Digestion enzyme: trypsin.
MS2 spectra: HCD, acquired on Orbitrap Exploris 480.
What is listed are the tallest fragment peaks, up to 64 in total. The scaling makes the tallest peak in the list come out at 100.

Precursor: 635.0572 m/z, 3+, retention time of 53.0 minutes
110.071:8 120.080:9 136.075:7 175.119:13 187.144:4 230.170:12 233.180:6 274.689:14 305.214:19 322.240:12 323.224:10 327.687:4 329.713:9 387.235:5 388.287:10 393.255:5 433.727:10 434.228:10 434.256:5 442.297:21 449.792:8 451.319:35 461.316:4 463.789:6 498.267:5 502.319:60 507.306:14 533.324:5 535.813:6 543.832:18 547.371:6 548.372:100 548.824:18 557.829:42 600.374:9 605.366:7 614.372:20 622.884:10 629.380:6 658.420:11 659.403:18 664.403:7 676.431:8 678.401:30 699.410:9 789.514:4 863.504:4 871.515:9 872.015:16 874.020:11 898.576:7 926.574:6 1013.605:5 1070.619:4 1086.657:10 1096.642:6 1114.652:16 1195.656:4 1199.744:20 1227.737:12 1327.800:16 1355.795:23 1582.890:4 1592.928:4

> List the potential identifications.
{"(+304.21)-RPASPISTIQPK(+304.21)": "almost certain, 99%"}

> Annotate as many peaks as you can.
451.319 is y1; 548.372 is y2; 274.689 is y2^2+; 676.431 is y3; 789.514 is y4; 461.316 is b1; 926.574 is b6; 463.789 is b6^2+; 1013.605 is b7; 507.306 is b7^2+; 1114.652 is b8; 557.829 is b8^2+; 1227.737 is b9; 614.372 is b9^2+; 1355.795 is b10; 678.401 is b10^2+; 658.420 is y3-H2O; 659.403 is y3-NH3; 1327.800 is y10-H2O; 664.403 is y10-H2O^2+; 699.410 is b4-NH3; 1096.642 is b8-H2O; 548.824 is b8-H2O^2+; 605.366 is b9-H2O^2+; 898.576 is a6; 1086.657 is a8; 1199.744 is a9; 629.380 is precursor-NH3^3+; 305.214 is tag ion

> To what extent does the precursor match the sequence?
theoretical_mz=635.0589; error=-2.6 ppm.

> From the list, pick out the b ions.
b1, b6, b7, b8, b9 and b10.

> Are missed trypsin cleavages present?
None were missed.

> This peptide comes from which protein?
Complement component C8 gamma chain (C8G, P07360), residues 28 to 39.